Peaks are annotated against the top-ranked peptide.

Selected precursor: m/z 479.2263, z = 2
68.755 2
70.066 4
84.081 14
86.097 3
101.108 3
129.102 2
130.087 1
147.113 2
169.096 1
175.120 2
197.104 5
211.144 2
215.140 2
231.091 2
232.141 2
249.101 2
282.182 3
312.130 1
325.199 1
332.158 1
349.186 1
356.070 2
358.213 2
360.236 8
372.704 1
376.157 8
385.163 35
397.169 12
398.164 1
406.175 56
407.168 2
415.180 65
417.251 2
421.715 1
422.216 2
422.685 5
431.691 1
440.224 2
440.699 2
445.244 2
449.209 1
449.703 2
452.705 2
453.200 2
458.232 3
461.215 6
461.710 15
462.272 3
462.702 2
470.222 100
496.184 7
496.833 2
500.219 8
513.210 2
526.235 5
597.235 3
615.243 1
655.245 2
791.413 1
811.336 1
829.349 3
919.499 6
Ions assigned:
precursor-H2O 2+	470.222
b(7) 2+	406.175
imm(K-NH3)	84.081
b(7)-H2O 2+	397.169
y(3)	360.236
y(4)-NH3	496.184
y(7) 2+	422.685
imm(P)	70.066
imm(K)	101.108
imm(L/I)	86.097
b(3)	282.182
a(4)	417.251
b(2)	211.144
b(6)	655.245
y(1)-H2O	129.102
y(1)	147.113
y(4)	513.210
b(4)	445.244
b(7)	811.336
internal PA	169.096
y(1)-NH3	130.087
Candidate: LPAYDGRK and a calcium ion in place of two protons (+37.947 Da), position not fixed by the fragments
Match confidence: 0.90
Lower-ranked matches: n/a
Neutral mass: 956.438 Da

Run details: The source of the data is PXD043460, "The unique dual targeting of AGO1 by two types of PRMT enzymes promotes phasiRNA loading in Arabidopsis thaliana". Source organism: Arabidopsis thaliana. The sample: extract: in-gel trypsin digest. Protein cleavage by trypsin. The instrument in this experiment was Q Exactive.